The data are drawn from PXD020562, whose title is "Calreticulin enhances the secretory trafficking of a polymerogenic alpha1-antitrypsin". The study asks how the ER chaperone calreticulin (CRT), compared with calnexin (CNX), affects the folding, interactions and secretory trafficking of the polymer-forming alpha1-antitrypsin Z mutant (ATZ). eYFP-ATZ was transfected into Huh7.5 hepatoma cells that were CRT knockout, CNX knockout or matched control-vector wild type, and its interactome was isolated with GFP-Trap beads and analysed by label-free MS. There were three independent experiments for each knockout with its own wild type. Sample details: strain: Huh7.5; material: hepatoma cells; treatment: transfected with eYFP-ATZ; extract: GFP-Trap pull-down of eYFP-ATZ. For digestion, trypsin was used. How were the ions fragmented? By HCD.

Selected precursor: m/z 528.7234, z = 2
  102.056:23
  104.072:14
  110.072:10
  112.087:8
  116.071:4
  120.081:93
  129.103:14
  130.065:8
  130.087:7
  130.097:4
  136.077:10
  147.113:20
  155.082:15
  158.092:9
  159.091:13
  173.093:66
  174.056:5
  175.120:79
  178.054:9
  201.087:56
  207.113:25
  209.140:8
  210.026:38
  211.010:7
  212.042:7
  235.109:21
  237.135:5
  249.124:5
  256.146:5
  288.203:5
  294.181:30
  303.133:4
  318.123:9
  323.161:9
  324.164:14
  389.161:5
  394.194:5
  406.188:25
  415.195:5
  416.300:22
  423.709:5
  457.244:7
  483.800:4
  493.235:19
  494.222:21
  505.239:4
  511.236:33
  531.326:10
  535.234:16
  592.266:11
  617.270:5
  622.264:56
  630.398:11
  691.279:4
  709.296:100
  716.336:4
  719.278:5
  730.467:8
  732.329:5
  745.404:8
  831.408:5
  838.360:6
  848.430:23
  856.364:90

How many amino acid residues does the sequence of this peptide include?
Its length is 9 residues.

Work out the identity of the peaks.
175.120 [y1 +R]; 406.188 [y3 +AC(cam)]; 535.234 [y4 +E]; 622.264 [y5 +S]; 709.296 [y6 +S]; 856.364 [y7 +F]; 201.087 [b2 +AE]; 158.092 [y1-NH3]; 318.123 [y2-NH3]; 389.161 [y3-NH3]; 691.279 [y6-H2O]; 838.360 [y7-H2O]; 173.093 [a2]; 207.113 [internal FS-CO]; 235.109 [internal FS]; 102.056 [Imm-E]; 112.087 [Imm-R-NH3]; 120.081 [Imm-F]

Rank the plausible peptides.
AEFSSEAC(cam)R - 99%

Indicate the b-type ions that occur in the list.
b2.

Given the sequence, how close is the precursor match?
We calculate m/z 528.7244, so the error is -1.9 ppm.